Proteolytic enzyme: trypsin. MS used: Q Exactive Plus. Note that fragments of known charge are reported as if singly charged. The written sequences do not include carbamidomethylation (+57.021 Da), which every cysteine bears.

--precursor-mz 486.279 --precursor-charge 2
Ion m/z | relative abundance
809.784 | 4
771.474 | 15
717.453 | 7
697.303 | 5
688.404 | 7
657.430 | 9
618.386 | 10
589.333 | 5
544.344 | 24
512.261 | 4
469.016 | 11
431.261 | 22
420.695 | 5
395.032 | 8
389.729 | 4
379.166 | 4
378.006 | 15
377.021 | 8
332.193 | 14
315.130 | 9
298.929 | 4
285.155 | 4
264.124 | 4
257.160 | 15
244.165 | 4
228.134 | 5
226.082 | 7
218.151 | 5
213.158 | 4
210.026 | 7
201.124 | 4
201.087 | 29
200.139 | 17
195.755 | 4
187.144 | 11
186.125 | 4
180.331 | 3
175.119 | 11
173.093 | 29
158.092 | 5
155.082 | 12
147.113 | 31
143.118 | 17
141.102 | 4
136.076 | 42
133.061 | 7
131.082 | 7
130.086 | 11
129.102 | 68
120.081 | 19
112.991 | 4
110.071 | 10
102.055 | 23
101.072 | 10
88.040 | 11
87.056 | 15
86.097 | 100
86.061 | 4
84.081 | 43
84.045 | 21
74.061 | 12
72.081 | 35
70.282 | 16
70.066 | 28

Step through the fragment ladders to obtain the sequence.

The precursor at m/z 486.279, charge 2+, has a neutral mass of 970.543 Da.

With water plus a proton (19.018) as the starting point, the y ladder from the C-terminus reads:
y1 147.113: +128.095 = K
y2 218.151: +71.038 = A
y3 332.193: +114.042 = N
y4 431.261: +99.068 = V
y5 544.344: +113.083 = L/I
y6 657.430: +113.086 = L/I
y7 771.474: +114.044 = N
Delta mass, final y ion to intact peptide (MH+): 200.08 = possibly A + E

We read the b series from the N-terminus, starting from a proton (1.007):
b2 201.087: +200.080 = possibly A + E
b3 315.130: +114.043 = N

Partial sequence: [gap 200.080]NLLVNAK. Each L may be isoleucine.

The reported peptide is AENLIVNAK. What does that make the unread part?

AE weighs 200.080, for the gap of 200.080.
The whole peptide comes to 970.545 Da, against 970.543 measured.

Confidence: 0.99
Fragment matches: y_1 = 147.113, y_2 = 218.151, y_3 = 332.193, y_4 = 431.261, y_5 = 544.344, y_6 = 657.430, y_7 = 771.474, b_2 = 201.087, b_3 = 315.130, y_1-H2O = 129.102, y_1-NH3 = 130.086, y_2-H2O = 200.139, y_2-NH3 = 201.124, a_2 = 173.093, VNA internal = 285.155, immonium V = 72.081, immonium E-H2O = 84.045, immonium K-NH3 = 84.081, immonium L/I = 86.097, immonium N = 87.056, immonium E = 102.055